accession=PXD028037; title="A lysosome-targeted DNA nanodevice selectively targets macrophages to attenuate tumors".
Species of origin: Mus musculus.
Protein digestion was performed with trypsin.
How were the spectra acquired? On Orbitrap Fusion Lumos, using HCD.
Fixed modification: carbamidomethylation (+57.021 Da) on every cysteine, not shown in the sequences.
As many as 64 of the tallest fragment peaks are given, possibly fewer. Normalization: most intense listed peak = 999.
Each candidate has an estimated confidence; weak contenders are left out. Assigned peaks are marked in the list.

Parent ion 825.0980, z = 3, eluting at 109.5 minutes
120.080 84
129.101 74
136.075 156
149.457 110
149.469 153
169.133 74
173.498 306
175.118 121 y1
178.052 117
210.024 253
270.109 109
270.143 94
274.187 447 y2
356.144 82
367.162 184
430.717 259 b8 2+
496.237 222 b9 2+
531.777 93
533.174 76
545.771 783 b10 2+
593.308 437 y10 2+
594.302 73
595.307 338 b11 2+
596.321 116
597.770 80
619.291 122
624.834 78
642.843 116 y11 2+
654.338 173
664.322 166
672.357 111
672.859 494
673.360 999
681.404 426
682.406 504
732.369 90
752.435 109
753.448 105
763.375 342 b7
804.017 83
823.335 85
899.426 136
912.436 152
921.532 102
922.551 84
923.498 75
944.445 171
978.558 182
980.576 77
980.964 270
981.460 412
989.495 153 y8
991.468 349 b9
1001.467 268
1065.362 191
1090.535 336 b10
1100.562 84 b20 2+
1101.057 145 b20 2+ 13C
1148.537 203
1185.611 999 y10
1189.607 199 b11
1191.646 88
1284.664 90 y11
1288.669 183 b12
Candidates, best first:
  RPEGPPEPMVVVPVDVEKEDVR (good, 90%)
Calculated mass: 2472.2683 Da
Cleavages seen: 9 of 21
Organism: Mus musculus
Neutral mass: 2472.272 Da
Order not shown by the fragments: R1-E7, P13-V14, D15-D20